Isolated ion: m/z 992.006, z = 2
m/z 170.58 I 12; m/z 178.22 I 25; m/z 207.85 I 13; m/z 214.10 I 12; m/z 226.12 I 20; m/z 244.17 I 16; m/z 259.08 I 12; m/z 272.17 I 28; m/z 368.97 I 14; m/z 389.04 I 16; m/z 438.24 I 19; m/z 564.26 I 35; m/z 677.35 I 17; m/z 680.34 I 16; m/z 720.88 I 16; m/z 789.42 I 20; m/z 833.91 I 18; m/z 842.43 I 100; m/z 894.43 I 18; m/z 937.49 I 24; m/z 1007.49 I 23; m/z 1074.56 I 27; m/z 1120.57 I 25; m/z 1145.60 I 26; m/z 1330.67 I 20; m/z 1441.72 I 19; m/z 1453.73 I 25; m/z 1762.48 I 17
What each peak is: {"internal-PQ": 226.12, "a2": 272.17, "y5": 564.26, "y6": 677.35, "y15-17^2": 833.91, "y15^2": 842.43, "y8": 937.49, "y9": 1074.56, "y10": 1145.60, "y12": 1330.67, "y13-17": 1441.72}
First choice: WLPQQNAAHFLLSTNDK (confidence 0.90)
PTMs: none
Formula: C90H135N25O26
Calculated monoisotopic mass: 1982.0010 Da
Intensity explained: 53%
Bonds covered: 7 of 16
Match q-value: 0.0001
Species: Homo sapiens
Stretches of unproven order: W1-L2, P3-Q5, N6-A7, F10-L11, S13-K17

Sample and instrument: The biological source of the sample is Homo sapiens. Experimental condition: material: retinal pigment epithelium, organelle-enriched fraction; clinical group: no AMD (Minnesota Grading System stage 1). Proteins were digested with trypsin. Acquisition instrument: Orbitrap Fusion Lumos.